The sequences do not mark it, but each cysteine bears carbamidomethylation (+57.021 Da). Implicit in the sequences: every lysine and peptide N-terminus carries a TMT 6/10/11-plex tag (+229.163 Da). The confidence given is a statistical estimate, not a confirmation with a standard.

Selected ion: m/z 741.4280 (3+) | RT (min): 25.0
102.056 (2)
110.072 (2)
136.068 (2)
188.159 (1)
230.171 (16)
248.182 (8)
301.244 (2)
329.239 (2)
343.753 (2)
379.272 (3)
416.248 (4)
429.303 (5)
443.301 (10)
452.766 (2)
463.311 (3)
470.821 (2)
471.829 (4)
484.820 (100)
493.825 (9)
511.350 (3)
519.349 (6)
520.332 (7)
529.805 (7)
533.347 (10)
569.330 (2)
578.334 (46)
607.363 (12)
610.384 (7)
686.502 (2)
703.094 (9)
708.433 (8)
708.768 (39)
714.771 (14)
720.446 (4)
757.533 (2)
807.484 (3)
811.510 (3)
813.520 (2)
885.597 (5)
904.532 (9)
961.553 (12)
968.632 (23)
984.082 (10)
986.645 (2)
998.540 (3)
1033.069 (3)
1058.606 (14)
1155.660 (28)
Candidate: VKAQT[Phospho]PPGPSLSGSK picked at isotope +1
Posterior probability: 0.90
Lower-ranked matches: none in contention
Elemental formula: C87[13C]12H169N21[15N]3O30P
Theoretical neutral mass: 2220.2488 Da
Share of listed intensity explained: 81%
Observed mass: 2221.262 Da (M+1 peak)
Stretches of unproven order: S14-K15
Ion assignments:
230.17: cleaved tag
301.24: a1
329.24: b1
343.75: b2^2
379.27: b3^2
429.30: int KA
443.30: b4^2
452.77: y7^2
463.31: y2
484.82: b5-H3PO4^2
520.33: y3
529.81: y9^2
533.35: b6-H3PO4^2
569.33: y10-H2O^2
578.33: y10^2
607.36: y4
610.38: b8-H3PO4^2
686.50: b2
708.43: precursor-H3PO4^3
708.77: precursor-H3PO4^3 isotope
720.45: y5
757.53: b3
807.48: y6
885.60: b4
904.53: y7
961.55: y8
968.63: b5-H3PO4
1058.61: y9
1155.66: y10

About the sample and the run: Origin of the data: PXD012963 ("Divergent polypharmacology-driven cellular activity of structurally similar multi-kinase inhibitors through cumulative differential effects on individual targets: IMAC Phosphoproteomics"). In terms of species, the sample is from Homo sapiens. The study compares two structurally related multi-kinase inhibitors, foretinib and cabozantinib, in lung cancer cells to explain their different anticancer activity. This dataset holds IMAC phosphoproteomics of H1155 cells treated with either drug or DMSO in duplicate, with all six samples combined in one TMT 6-plex pool and split into fractions. Experimental condition: strain: NCI-H1155; material: cells; health: lung cancer cell line; dose: 1 µM; time: 3 h; extract: IMAC phosphopeptide enrichment; tmt channels: DMSO vehicle, foretinib, cabozantinib (duplicates each). Proteins were cut into peptides with trypsin. The instrument was Q Exactive.